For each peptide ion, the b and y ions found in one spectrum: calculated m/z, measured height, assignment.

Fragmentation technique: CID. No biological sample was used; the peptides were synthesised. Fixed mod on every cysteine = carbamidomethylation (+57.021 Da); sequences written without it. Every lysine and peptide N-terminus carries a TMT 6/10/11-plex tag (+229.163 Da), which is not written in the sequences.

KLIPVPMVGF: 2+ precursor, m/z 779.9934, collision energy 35
• 322.176 → 4 = y3
• 505.362 → 68 = b5(2+)
• 550.269 → 47 = y5
• 553.889 → 11 = b6(2+)
• 587.428 → 6 = b1
• 619.409 → 71 = b7(2+)
• 668.943 → 57 = b8(2+)
• 697.454 → 30 = b9(2+)
• 700.512 → 14 = b2
• 746.391 → 18 = y7
• 813.596 → 66 = b3
• 859.475 → 2 = y8
• 910.649 → 2 = b4
• 1009.717 → 100 = b5
• 1237.811 → 5 = b7

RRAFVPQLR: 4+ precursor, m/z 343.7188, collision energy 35
• 175.119 → 25 = y1
• 181.462 → 5 = b2(3+)
• 257.161 → 100 = y4(2+)
• 271.690 → 5 = b2(2+)
• 287.187 → 37 = b5(3+)
• 288.203 → 47 = y2
• 306.695 → 5 = y5(2+)
• 319.538 → 60 = b6(3+)
• 329.535 → 7 = y8(3+)
• 362.224 → 40 = b7(3+)
• 380.743 → 22 = b4(2+)
• 399.919 → 85 = b8(3+)
• 415.748 → 10 = y7(2+)
• 416.262 → 78 = y3
• 430.277 → 60 = b5(2+)
• 478.803 → 20 = b6(2+)
• 513.314 → 57 = y4
• 542.833 → 12 = b7(2+)

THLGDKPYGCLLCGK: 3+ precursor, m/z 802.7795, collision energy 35
• 331.218 → 5 = b1
• 376.276 → 15 = y1
• 377.208 → 5 = b5(2+)
• 433.297 → 11 = y2
• 468.277 → 4 = b2
• 490.267 → 1 = y6(2+)
• 555.837 → 17 = b6(2+)
• 581.361 → 12 = b3
• 593.328 → 17 = y3
• 600.309 → 4 = y8(2+)
• 604.364 → 3 = b7(2+)
• 638.382 → 4 = b4
• 648.836 → 5 = y9(2+)
• 685.895 → 11 = b8(2+)
• 706.412 → 15 = y4
• 714.406 → 9 = b9(2+)
• 753.409 → 96 = b5
• 794.421 → 43 = b10(2+)
• 819.496 → 3 = y5
• 827.465 → 100 = y10(2+)
• 850.963 → 12 = b11(2+)
• 884.978 → 3 = y11(2+)
• 907.505 → 15 = b12(2+)
• 913.489 → 17 = y12(2+)
• 970.031 → 12 = y13(2+)
• 979.527 → 5 = y6
• 987.521 → 5 = b13(2+)
• 1016.031 → 7 = b14(2+)
• 1036.548 → 7 = y7
• 1038.560 → 16 = y14(2+)
• 1110.667 → 4 = b6
• 1199.611 → 3 = y8
• 1296.664 → 7 = y9
• 1653.922 → 1 = y10

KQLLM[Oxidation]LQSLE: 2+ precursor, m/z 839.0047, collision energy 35
• 544.849 → 33 = b5(2+)
• 587.428 → 20 = b1
• 601.391 → 33 = b6(2+)
• 665.420 → 100 = b7(2+)
• 708.936 → 93 = b8(2+)
• 715.487 → 93 = b2
• 765.478 → 73 = b9(2+)
• 828.571 → 7 = b3
• 941.655 → 27 = b4
• 1088.690 → 13 = b5
• 1201.774 → 13 = b6

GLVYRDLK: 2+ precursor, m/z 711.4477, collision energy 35
• 287.192 → 4 = b1
• 376.276 → 13 = y1
• 400.276 → 9 = b2
• 409.758 → 1 = b5(2+)
• 462.279 → 2 = y5(2+)
• 467.271 → 17 = b6(2+)
• 489.360 → 100 = y2
• 499.344 → 10 = b3
• 511.813 → 3 = y6(2+)
• 523.813 → 4 = b7(2+)
• 568.355 → 1 = y7(2+)
• 604.387 → 18 = y3
• 662.407 → 5 = b4
• 760.488 → 2 = y4
• 818.509 → 13 = b5
• 923.551 → 6 = y5
• 933.536 → 79 = b6
• 1022.620 → 5 = y6
• 1046.620 → 7 = b7
• 1135.704 → 3 = y7

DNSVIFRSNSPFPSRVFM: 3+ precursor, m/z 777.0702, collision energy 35
• 297.127 → 4 = y2
• 345.197 → 19 = b1
• 459.240 → 5 = b2
• 531.301 → 16 = b7(2+)
• 546.272 → 12 = b3
• 552.296 → 4 = y4
• 574.817 → 5 = b8(2+)
• 591.292 → 2 = y10(2+)
• 631.838 → 12 = b9(2+)
• 639.328 → 11 = y5
• 645.341 → 100 = b4
• 675.354 → 19 = b10(2+)
• 712.859 → 11 = y12(2+)
• 723.881 → 11 = b11(2+)
• 736.381 → 39 = y6
• 758.425 → 54 = b5
• 786.393 → 5 = y13(2+)
• 797.415 → 61 = b12(2+)
• 842.935 → 9 = y14(2+)
• 845.941 → 2 = b13(2+)
• 883.449 → 7 = y7
• 889.457 → 12 = b14(2+)
• 892.469 → 7 = y15(2+)
• 905.493 → 18 = b6
• 935.985 → 14 = y16(2+)
• 980.502 → 47 = y8
• 993.007 → 67 = y17(2+)
• 1067.534 → 12 = y9
• 1090.576 → 2 = b17(2+)
• 1181.577 → 5 = y10
• 1268.609 → 12 = y11

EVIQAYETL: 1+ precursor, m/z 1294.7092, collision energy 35
• 359.213 → 1 = b1
• 458.281 → 16 = b2
• 571.365 → 27 = b3
• 699.424 → 50 = b4
• 770.461 → 64 = b5
• 933.524 → 59 = b6
• 1062.567 → 100 = b7
• 1163.615 → 65 = b8

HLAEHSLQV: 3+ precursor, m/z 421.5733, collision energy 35
• 240.660 → 1 = b2(2+)
• 246.145 → 3 = y2
• 276.179 → 2 = b3(2+)
• 340.700 → 1 = b4(2+)
• 367.229 → 4 = b1
• 392.203 → 4 = y7(2+)
• 409.230 → 2 = b5(2+)
• 452.746 → 8 = b6(2+)
• 509.288 → 20 = b7(2+)
• 573.317 → 100 = b8(2+)
• 583.320 → 1 = y5

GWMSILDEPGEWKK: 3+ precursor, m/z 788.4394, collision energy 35
• 287.192 → 2 = b1
• 367.270 → 2 = y2(2+)
• 376.276 → 7 = y1
• 460.310 → 16 = y3(2+)
• 473.271 → 7 = b2
• 524.831 → 4 = y4(2+)
• 553.342 → 5 = y5(2+)
• 601.869 → 100 = y6(2+)
• 604.311 → 9 = b3
• 666.390 → 68 = y7(2+)
• 691.344 → 9 = b4
• 723.903 → 8 = y8(2+)
• 733.534 → 5 = y2
• 780.445 → 3 = y9(2+)
• 804.428 → 10 = b5
• 836.987 → 4 = y10(2+)
• 880.503 → 10 = y11(2+)
• 917.512 → 8 = b6
• 919.613 → 6 = y3
• 946.024 → 9 = y12(2+)
• 994.521 → 8 = b13(2+)
• 1032.539 → 54 = b7
• 1039.063 → 3 = y13(2+)
• 1048.656 → 5 = y4
• 1105.677 → 34 = y5
• 1161.581 → 23 = b8
• 1202.730 → 10 = y6
• 1331.772 → 2 = y7
• 1444.698 → 3 = b11
• 1446.799 → 3 = y8

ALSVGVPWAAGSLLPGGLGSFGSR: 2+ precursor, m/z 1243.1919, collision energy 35
• 414.291 → 7 = b2
• 501.323 → 20 = b3
• 553.273 → 2 = y5
• 600.392 → 15 = b4
• 610.294 → 2 = y6
• 657.413 → 57 = b5
• 756.482 → 78 = b6
• 780.400 → 3 = y8
• 837.421 → 3 = y9
• 853.534 → 2 = b7
• 934.474 → 82 = y10
• 1039.614 → 5 = b8
• 1047.558 → 15 = y11
• 1110.651 → 8 = b9
• 1160.642 → 5 = y12
• 1181.688 → 10 = b10
• 1304.696 → 14 = y14
• 1325.741 → 4 = b12
• 1375.733 → 13 = y15
• 1438.826 → 7 = b13
• 1446.770 → 11 = y16
• 1551.910 → 33 = b14
• 1632.849 → 4 = y17
• 1729.902 → 100 = y18
• 1828.970 → 3 = y19
• 1876.089 → 2 = b18
• 1885.992 → 14 = y20
• 1985.060 → 4 = y21

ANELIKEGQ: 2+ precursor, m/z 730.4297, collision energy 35
• 301.207 → 9 = b1
• 402.245 → 2 = y5(2+)
• 415.250 → 7 = b2
• 544.293 → 32 = b3
• 564.363 → 30 = b6(2+)
• 580.330 → 2 = y8(2+)
• 628.884 → 100 = b7(2+)
• 657.377 → 90 = b4
• 690.398 → 34 = y4
• 770.461 → 23 = b5
• 803.482 → 19 = y5
• 916.567 → 26 = y6
• 1045.609 → 8 = y7
• 1127.719 → 1 = b6
• 1159.652 → 15 = y8
• 1313.783 → 1 = b8